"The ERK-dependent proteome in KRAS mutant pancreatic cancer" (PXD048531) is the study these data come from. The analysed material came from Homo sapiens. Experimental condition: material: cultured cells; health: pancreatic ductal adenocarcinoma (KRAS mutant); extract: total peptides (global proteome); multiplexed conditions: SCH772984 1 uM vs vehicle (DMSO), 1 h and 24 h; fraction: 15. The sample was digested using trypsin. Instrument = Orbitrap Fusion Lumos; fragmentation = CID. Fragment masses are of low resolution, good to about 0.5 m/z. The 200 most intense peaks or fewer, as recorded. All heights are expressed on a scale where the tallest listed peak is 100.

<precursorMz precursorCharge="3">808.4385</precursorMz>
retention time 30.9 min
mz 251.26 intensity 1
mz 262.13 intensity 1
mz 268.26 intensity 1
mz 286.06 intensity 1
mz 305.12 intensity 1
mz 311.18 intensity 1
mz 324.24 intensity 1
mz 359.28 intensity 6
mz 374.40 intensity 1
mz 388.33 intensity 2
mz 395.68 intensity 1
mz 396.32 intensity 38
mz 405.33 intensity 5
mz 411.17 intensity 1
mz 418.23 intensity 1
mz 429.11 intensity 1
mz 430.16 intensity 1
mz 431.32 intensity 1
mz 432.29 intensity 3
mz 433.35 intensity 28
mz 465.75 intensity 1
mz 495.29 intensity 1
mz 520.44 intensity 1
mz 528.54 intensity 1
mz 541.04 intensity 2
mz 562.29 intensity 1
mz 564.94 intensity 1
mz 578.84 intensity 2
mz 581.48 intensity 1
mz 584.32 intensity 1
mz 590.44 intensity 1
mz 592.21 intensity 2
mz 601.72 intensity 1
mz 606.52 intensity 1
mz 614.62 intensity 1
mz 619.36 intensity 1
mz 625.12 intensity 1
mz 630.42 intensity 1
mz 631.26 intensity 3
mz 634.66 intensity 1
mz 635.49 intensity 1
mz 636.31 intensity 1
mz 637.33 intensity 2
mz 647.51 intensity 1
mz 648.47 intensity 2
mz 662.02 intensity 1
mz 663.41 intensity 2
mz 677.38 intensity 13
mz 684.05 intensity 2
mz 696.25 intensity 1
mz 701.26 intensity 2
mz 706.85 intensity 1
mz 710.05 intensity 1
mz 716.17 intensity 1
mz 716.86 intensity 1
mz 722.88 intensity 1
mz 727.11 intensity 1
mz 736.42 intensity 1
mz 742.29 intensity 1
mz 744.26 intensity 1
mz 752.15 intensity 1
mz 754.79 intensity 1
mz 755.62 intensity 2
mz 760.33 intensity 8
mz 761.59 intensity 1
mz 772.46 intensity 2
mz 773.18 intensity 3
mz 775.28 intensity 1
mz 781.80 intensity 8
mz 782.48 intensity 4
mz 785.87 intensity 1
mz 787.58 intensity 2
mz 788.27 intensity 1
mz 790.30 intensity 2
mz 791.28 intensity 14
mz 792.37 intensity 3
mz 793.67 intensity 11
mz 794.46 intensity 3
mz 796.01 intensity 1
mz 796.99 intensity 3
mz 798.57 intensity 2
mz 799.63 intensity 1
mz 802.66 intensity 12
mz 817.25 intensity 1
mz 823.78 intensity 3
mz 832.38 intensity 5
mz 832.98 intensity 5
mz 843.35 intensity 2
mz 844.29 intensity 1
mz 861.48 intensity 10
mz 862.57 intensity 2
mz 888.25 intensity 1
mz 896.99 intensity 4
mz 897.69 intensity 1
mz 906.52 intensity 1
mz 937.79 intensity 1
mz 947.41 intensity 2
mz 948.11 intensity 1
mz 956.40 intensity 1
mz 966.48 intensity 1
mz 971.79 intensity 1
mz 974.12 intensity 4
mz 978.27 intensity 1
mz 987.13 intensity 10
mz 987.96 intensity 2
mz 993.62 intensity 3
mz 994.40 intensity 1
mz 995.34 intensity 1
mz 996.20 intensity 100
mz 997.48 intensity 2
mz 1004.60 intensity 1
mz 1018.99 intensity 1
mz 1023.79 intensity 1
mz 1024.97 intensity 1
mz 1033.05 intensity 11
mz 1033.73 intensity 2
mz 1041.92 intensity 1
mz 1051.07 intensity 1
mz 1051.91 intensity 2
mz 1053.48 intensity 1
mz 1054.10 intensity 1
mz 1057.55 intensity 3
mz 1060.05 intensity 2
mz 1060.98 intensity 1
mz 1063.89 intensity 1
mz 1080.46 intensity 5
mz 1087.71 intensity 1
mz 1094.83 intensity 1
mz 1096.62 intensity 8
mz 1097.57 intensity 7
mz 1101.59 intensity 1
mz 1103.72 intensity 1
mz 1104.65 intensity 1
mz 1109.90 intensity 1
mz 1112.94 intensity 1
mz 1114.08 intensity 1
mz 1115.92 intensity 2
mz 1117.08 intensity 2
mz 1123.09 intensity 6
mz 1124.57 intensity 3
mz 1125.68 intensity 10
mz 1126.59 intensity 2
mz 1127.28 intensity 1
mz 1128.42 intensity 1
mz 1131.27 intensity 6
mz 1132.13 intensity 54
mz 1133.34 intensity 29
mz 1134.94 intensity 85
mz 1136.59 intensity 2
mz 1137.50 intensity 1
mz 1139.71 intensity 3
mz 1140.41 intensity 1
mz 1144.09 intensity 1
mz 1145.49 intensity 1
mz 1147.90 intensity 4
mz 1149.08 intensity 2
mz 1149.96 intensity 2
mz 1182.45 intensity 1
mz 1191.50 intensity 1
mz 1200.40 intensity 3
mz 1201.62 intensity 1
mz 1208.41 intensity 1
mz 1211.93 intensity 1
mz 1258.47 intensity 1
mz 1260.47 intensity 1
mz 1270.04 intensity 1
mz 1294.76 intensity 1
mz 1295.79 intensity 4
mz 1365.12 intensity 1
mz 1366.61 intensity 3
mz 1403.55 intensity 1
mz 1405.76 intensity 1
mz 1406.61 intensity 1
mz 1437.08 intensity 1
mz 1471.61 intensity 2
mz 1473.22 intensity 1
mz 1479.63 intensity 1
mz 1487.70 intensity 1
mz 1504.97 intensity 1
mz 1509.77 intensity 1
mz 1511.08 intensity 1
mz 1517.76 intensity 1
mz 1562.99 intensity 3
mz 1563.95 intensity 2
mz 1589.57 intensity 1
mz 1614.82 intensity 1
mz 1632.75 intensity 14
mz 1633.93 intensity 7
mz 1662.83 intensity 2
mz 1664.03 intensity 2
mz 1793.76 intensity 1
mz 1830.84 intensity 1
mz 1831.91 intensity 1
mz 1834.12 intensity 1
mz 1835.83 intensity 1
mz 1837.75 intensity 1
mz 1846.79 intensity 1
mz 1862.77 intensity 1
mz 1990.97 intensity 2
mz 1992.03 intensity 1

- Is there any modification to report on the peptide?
  Yes. Modification(s): a TMTpro tag on the N-terminus and a TMTpro tag on K14.

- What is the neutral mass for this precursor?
  2422.294 Da = 3 × (m/z − 1.00728).

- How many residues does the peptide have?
  Residues: 17.

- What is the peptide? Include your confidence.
  - [+304.2071]-QPTETPVASQSSDK[+304.2071]PSR: 99%

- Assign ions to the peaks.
  359.28  y3
396.32  y4²⁺
405.33  a1
433.35  b1
631.26  b3
648.47  y9²⁺
684.05  y10²⁺
760.33  b4
781.80  y12²⁺
791.28  y4
792.37  y4 M+1
802.66  precursor-H2O³⁺
832.38  y13²⁺
843.35  b5-H2O
844.29  b5-H2O M+1
861.48  b5
862.57  b5 M+1
896.99  y14²⁺
987.13  y16-H2O²⁺
993.62  y6
996.20  y16²⁺
1033.05  b14²⁺
1057.55  b7
1080.46  y7
1295.79  y9
1366.61  y10
1562.99  y12
1563.95  y12 M+1
1632.75  b13
1633.93  b13 M+1
1990.97  y16
1992.03  y16 M+1

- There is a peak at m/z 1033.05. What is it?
  m/z 1033.05 is identified as b14²⁺, representing the first 14 residues (QPTETPVASQSSDK), charge 2+.

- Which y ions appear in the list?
  y3, y4, y6, y7, y9, y10, y12, y13, y14 and y16.

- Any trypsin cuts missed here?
  No site was missed.

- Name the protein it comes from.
  Cell division cycle-associated protein 3 (CDCA3, Q99618), residues 157 to 173.